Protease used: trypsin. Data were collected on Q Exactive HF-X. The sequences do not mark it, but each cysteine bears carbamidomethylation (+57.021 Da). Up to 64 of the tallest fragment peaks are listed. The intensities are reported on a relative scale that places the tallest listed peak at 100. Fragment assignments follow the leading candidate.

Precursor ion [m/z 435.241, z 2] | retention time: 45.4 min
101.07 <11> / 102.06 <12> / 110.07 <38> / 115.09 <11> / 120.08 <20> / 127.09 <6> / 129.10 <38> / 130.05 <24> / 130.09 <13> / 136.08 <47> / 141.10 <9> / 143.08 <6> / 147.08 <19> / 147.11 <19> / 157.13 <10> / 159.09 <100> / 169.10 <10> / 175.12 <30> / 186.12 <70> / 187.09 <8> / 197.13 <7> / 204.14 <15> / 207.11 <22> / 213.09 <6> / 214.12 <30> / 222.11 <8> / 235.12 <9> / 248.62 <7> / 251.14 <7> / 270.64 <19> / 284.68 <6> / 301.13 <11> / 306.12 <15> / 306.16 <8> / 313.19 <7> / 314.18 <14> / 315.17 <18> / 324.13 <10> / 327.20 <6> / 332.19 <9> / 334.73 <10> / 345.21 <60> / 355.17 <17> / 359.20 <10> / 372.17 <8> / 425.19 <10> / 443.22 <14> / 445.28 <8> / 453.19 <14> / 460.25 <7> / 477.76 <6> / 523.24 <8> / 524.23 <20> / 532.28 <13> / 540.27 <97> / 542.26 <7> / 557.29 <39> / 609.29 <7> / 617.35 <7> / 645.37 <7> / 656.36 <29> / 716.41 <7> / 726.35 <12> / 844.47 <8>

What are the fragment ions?
y1-H2O (129.10); y1-NH3 (130.09); y1 (147.11); a2 (186.12); b2 (214.12); y4-NH3++ (222.11); y5-NH3++ (270.64); b3 (313.19); y3-H2O (327.20); y3 (345.21); y4-NH3 (443.22); y4 (460.25); y5-NH3 (540.27); y5 (557.29); y6 (656.36)

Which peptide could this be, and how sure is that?
#1 NVVPDPTK (prob. 0.99)

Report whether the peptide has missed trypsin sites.
No site was missed.

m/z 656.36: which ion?
The identity of the m/z 656.36 peak is y6: the last 6 residues (VPDPTK), charge 1+.